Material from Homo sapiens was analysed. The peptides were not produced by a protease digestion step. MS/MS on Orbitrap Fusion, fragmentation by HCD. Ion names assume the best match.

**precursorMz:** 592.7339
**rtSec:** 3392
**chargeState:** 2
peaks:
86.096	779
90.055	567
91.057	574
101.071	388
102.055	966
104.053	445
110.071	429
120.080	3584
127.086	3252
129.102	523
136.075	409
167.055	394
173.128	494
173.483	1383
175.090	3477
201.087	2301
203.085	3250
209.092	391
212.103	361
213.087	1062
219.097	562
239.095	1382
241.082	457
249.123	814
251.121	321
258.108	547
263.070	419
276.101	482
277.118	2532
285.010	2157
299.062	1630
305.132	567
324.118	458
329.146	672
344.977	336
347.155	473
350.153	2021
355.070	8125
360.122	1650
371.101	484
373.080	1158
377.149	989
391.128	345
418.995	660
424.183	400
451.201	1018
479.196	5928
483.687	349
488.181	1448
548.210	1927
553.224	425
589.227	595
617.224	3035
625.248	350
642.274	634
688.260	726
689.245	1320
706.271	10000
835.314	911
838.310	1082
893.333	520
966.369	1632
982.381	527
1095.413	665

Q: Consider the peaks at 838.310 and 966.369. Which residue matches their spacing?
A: It works out to 128.059, which fits glutamine (Q) (residue mass 128.059).

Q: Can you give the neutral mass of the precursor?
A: Result 1183.453 Da; calc: (m/z − 1.00728) × 2.

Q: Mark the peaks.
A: 90.055: y1 +A | 219.097: y2 +E | 347.155: y3 +Q | 706.271: y6 +PDM(ox) | 835.314: y7 +E | 982.381: y8 +F | 203.085: b2 +AM | 350.153: b3 +F | 479.196: b4 +E | 838.310: b7 +PDM(ox) | 966.369: b8 +Q | 1095.413: b9 +E | 201.087: y2-H2O | 329.146: y3-H2O | 642.274: y6-CH4SO | 688.260: y6-H2O | 689.245: y6-NH3 | 175.090: a2 | 451.201: a4 | 213.087: int(PD) | 249.123: int(FE-CO) | 258.108: int(QE) | 263.070: int(DM(ox)) | 276.101: int(M(ox)Q) | 277.118: int(FE) | 360.122: int(PDM(ox)) | 391.128: int(DM(ox)Q) | 488.181: int(PDM(ox)Q) | 617.224: int(PDM(ox)QE) | 101.071: imm(Q) | 102.055: imm(E) | 104.053: imm(M) | 120.080: imm(F)

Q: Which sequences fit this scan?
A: AMFEPDM(ox)QEA, high

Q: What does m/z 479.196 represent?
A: Ion: b4. m/z: 479.196. Corresponds to the first 4 residues (AMFE), charge 1+.